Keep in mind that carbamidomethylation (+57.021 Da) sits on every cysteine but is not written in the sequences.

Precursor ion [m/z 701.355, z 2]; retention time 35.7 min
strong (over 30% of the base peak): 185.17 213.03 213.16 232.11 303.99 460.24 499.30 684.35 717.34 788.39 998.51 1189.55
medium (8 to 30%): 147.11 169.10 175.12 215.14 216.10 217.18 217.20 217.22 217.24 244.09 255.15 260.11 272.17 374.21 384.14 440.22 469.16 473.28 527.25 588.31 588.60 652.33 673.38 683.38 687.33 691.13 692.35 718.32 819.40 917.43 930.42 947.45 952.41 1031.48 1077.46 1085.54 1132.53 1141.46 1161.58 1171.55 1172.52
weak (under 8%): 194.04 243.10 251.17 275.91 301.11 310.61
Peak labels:
| m/z | ion |
|---|---|
| 175.12 | y1 +R |
| 374.21 | y3 +AQ |
| 473.28 | y4 +V |
| 588.31 | y5 +D |
| 788.39 | y7 +AE |
| 917.43 | y8 +E |
| 1031.48 | y9 +N |
| 1132.53 | y10 +T |
| 1189.55 | y11 +G |
| 213.16 | b2 +VI |
| 1172.52 | y11-NH3 |
| 185.17 | a2 |
| 692.35 | p-H2O++ |
Peptide: VIGTNEAEDVAQR, probability 99%
Mods: none | Calculated monoisotopic mass: 1400.6896 Da | Bond coverage: 9 of 12 | From protein: non-specific serine/threonine protein kinase (SLK, G3X696) | Organism: Bos taurus | Precursor neutral mass: 1400.695 Da | Order taken from the database: V1-I2, A7-E8, A11-Q12

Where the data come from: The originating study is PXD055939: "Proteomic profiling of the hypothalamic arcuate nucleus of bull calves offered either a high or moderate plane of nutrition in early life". The origin of the sample is Bos taurus. The study asks how a high versus moderate plane of nutrition from 2 to 12 weeks of age affects the proteome of the hypothalamic arcuate nucleus in dairy bull calves, in the context of earlier reproductive development. Arcuate nucleus tissue was collected at 12 weeks of age from calves in both diet groups and analysed by label-free proteomics, alongside miRNA and mRNA sequencing. Experimental condition: material: hypothalamic arcuate nucleus. Proteolysis: trypsin. Spectra were acquired by HCD fragmentation; the instrument was Q Exactive HF.